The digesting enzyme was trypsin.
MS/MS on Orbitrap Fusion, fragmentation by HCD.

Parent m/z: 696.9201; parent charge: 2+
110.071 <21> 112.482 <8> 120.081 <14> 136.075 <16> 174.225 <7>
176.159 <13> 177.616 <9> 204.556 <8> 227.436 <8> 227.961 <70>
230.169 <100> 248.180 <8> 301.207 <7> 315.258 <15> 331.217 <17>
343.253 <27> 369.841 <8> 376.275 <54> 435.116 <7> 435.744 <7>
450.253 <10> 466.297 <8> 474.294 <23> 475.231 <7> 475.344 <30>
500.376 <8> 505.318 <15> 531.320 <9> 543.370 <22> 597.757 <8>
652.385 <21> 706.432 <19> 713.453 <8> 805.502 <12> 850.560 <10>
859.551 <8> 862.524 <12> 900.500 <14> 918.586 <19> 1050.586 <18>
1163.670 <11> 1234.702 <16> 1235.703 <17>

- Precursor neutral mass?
  A neutral mass of 1391.826 Da follows from (m/z − 1.00728) × 2.

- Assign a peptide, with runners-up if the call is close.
  (tmt)-LMGPLFEK(tmt)
Confidence: 99%

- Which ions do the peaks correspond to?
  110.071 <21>[unknown] 112.482 <8>[unknown] 120.081 <14>[imm. F] 136.075 <16>[unknown] 174.225 <7>[unknown]
176.159 <13>[unknown] 177.616 <9>[unknown] 204.556 <8>[unknown] 227.436 <8>[unknown] 227.961 <70>[unknown]
230.169 <100>[tag ion] 248.180 <8>[unknown] 301.207 <7>[unknown] 315.258 <15>[a1] 331.217 <17>[unknown]
343.253 <27>[b1] 369.841 <8>[unknown] 376.275 <54>[y1] 435.116 <7>[unknown] 435.744 <7>[unknown]
450.253 <10>[unknown] 466.297 <8>[unknown] 474.294 <23>[b2] 475.231 <7>[unknown] 475.344 <30>[unknown]
500.376 <8>[unknown] 505.318 <15>[y2] 531.320 <9>[b3] 543.370 <22>[unknown] 597.757 <8>[unknown]
652.385 <21>[y3] 706.432 <19>[unknown] 713.453 <8>[unknown] 805.502 <12>[unknown] 850.560 <10>[unknown]
859.551 <8>[unknown] 862.524 <12>[y5] 900.500 <14>[unknown] 918.586 <19>[unknown] 1050.586 <18>[y7]
1163.670 <11>[unknown] 1234.702 <16>[unknown] 1235.703 <17>[unknown]